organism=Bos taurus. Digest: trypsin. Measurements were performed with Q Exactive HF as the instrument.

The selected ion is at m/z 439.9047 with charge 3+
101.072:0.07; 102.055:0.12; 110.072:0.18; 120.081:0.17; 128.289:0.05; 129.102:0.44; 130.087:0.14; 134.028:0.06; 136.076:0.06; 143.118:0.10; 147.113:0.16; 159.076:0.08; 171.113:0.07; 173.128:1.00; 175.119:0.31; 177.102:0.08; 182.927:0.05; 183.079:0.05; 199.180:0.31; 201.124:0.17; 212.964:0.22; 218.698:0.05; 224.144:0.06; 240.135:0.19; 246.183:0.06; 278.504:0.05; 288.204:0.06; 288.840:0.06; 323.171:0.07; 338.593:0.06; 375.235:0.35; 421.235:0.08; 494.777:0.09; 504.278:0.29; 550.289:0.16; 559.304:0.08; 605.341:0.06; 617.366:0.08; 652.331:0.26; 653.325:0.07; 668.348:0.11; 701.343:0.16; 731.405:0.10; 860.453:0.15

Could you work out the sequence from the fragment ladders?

From precursor m/z 439.9047 and charge 3+, the neutral mass comes to 1316.692 Da.

In the y series, reading runs from the C-terminus and begins at water plus a proton (19.018):
y1 175.119: +156.101 = R
y2 288.204: +113.085 = L/I
y3 375.235: +87.031 = S
y4 504.278: +129.043 = E
y5 617.366: +113.088 = L/I
y6 731.405: +114.039 = N
y7 860.453: +129.048 = E
Spacing between the final y ion and MH+: 457.25 = a gap that this step does not resolve

Starting from a proton (1.007), the b series reads from the N-terminus:
b2 201.124: +200.117 = a gap that may be L/I + S, or T + V (this step gives no order)
b ion 701.343: +500.219 = a gap that this step does not resolve

Between the cleavages of b 201.124 and y 860.453, by the precursor mass: 257.13 = a gap that may be A + W, or E + K, or R + T (this step gives no order)

These steps get as far as [200.117][257.13]ENLESLR, leaving the gaps open. Any L could be I.

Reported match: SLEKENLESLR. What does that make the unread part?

The gap of 200.117 is SL, calculated 200.116.
The gap of 257.13 is EK, calculated 257.138.
Peptide mass: 1316.694 Da (calculated).

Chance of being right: 99%
Ion assignments: 102.055: E immonium, 173.128: a2, 175.119: y1, 201.124: b2, 288.204: y2, 375.235: y3, 494.777: y8++, 504.278: y4, 550.289: y9-H2O++, 559.304: y9++, 617.366: y5, 701.343: b6, 731.405: y6, 860.453: y7